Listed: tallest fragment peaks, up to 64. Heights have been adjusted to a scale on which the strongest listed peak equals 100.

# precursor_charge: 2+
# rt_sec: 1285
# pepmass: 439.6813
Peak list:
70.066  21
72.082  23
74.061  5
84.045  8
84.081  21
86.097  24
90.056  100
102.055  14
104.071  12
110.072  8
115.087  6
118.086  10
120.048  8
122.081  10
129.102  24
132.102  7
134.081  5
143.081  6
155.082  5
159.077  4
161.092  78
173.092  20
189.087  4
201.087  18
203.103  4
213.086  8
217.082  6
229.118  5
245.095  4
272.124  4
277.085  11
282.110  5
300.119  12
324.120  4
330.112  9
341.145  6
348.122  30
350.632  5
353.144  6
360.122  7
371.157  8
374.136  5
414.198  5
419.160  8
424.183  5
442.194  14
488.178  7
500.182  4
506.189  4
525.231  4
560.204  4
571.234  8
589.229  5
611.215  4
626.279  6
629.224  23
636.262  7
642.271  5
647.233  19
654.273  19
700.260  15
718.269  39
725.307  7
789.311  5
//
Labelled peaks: 70.066 = P immonium | 84.045 = E-H2O immonium | 90.056 = y1 | 102.055 = E immonium | 143.081 = y2-H2O | 159.077 = internal SA | 161.092 = y2 | 173.092 = a2 | 201.087 = b2 | 213.086 = internal PD | 245.095 = internal M(+15.99)P | 277.085 = internal EM(+15.99) | 282.110 = internal PDS-H2O | 300.119 = internal PDS | 330.112 = b3-H2O | 348.122 = b3 | 360.122 = internal M(+15.99)PD | 371.157 = internal PDSA | 374.136 = internal EM(+15.99)P | 442.194 = internal PDSAA | 560.204 = b5 | 629.224 = b6-H2O | 647.233 = b6 | 654.273 = b7-CH4SO | 700.260 = b7-H2O | 718.269 = b7 | 725.307 = b8-CH4SO | 789.311 = b8
First choice: AEM(+15.99)PDSAAA (confidence 0.99)
Mods: oxidation on M3 | Molecular formula: C34H55N9O16S | Monoisotopic mass: 877.3487 Da | Backbone bonds with an ion: 6 of 8 | Protein: Gasdermin-E (GSDME, O60443) | Position in protein: 394-402 | Organism: Homo sapiens | Order not fixed by the main ion series: A1-E2, P4-D5

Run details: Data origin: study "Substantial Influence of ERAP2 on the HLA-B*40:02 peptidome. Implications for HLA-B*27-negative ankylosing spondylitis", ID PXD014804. Organism of origin: Homo sapiens. Conditions of this sample: strain: HMy2.C1R transfected with HLA-B*40:02; material: B lymphoblastoid cells; extract: HLA class I-bound peptides (W6/32 immunoaffinity, acid elution). The workflow contained no protease digestion step. Acquired on Q Exactive with HCD.